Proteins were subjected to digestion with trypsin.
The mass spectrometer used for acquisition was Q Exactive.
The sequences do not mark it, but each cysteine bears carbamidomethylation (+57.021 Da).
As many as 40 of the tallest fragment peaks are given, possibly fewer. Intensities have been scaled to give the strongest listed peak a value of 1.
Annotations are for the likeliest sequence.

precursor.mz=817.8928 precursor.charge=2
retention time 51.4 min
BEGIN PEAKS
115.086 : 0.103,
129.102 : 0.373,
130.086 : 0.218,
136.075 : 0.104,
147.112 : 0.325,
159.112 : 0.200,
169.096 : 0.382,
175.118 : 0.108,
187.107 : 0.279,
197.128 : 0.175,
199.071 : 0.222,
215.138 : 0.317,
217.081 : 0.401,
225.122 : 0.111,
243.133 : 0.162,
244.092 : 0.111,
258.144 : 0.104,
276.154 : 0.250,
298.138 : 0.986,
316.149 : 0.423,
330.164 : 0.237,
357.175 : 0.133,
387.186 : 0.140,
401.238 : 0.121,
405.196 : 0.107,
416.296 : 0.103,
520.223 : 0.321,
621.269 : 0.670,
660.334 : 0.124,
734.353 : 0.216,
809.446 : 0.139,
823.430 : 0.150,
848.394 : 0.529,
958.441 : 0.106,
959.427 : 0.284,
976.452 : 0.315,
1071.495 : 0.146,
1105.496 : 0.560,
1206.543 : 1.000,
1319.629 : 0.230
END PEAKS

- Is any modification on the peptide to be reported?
  No reportable modification.

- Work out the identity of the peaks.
  1206.543  y10
298.138  b3-18
621.269  y5
1105.496  y9
848.394  y7
316.149  b3
217.081  SE internal
169.096  b2-18
129.102  y1-18
147.112  y1
520.223  y4
215.138  LT internal
976.452  y8
959.427  y8-17
187.107  b2
276.154  y2
330.164  SEL internal
1319.629  y11
199.071  SE-18 internal
130.086  y1-17
734.353  y6
159.112  a2
197.128  LT-18 internal
243.133  EL internal
387.186  y3-18
225.122  EL-18 internal
405.196  y3
958.441  y8-18
258.144  y2-18

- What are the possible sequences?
  VSELTEQNITDEEK
Match confidence: 99%
Could also be: nothing close

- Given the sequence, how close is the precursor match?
  Error +1.7 ppm vs. calculated m/z 817.8914.

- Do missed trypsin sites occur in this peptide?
  None.

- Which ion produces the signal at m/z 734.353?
  The ion y6 accounts for m/z 734.353: the last 6 residues (ITDEEK), charge 1+.